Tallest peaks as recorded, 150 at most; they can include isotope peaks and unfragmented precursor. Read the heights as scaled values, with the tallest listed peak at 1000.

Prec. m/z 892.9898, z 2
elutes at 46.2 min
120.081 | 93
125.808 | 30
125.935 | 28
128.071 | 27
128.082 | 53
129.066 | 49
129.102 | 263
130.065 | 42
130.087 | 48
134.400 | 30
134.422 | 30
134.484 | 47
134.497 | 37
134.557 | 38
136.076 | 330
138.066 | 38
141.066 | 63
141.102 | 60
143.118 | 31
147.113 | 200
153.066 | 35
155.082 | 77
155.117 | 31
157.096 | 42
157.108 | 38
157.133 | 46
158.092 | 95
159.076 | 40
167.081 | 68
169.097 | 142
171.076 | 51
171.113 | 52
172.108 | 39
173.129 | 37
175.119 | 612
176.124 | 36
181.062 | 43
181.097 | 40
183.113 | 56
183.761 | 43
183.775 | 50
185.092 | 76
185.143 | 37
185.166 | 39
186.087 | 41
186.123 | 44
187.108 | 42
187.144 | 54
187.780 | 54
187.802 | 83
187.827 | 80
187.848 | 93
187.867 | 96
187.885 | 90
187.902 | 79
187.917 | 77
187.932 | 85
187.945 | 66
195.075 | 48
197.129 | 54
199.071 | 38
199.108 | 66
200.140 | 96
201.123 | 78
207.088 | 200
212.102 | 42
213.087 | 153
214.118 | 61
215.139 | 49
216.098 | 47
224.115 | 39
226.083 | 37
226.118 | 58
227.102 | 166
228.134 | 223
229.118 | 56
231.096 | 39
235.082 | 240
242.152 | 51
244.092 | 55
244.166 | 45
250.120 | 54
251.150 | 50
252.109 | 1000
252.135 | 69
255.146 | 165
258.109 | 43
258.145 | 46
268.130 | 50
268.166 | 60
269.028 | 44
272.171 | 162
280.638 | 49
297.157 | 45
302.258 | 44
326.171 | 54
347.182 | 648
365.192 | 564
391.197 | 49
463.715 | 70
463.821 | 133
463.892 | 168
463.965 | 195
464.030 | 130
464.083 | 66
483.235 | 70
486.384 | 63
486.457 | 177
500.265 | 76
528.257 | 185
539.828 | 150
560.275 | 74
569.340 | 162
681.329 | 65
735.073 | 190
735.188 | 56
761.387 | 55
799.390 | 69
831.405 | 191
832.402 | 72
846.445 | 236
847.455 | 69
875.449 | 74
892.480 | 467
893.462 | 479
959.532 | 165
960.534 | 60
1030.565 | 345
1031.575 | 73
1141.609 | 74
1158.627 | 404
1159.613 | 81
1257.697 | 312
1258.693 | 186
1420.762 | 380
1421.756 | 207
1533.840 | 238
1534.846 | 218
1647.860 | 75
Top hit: HNIYVQAINYPTVPR
Assignment confidence: fairly high
Elemental formula: C82H125N23O22
Bonds covered: 10 of 14
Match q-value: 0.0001
Precursor neutral mass: 1783.965 Da
Residues whose order the peaks leave open: H1-N2, N9-Y10, P11-V13
Assigned peaks:
* 136.076 = imm(Y)
* 157.108 = y1-H2O+
* 158.092 = y1-NH3+
* 171.113 = PT-CO internal
* 173.129 = TV-CO internal
* 175.119 = y1+
* 176.124 = y1+ isotope
* 181.097 = PT-H2O internal
* 183.113 = TV-H2O internal
* 197.129 = VP internal
* 199.108 = PT internal
* 200.140 = NI-CO internal
* 201.123 = TV internal
* 224.115 = a2+
* 228.134 = NI internal
* 235.082 = b2-NH3+
* 252.109 = b2+
* 255.146 = y2-NH3+
* 272.171 = y2+
* 347.182 = b3-H2O+
* 365.192 = b3+
* 391.197 = NIY internal
* 500.265 = a4+
* 528.257 = b4+
* 569.340 = y5+
* 846.445 = y7+
* 847.455 = y7+ isotope
* 959.532 = y8+
* 960.534 = y8+ isotope
* 1030.565 = y9+
* 1031.575 = y9+ isotope
* 1141.609 = y10-NH3+
* 1158.627 = y10+
* 1257.697 = y11+
* 1258.693 = y11+ isotope
* 1420.762 = y12+
* 1421.756 = y12+ isotope
* 1533.840 = y13+
* 1534.846 = y13+ isotope

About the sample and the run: The analysed material came from Homo sapiens. Conditions of this sample: strain: HEK293T; material: cells; genotype: overexpression of SFB-tagged ASF1B; treatment: bait: SFB-ASF1B; extract: tandem affinity purification. Peptides were produced with trypsin as the protease. Fragmentation: HCD; instrument: Q Exactive HF.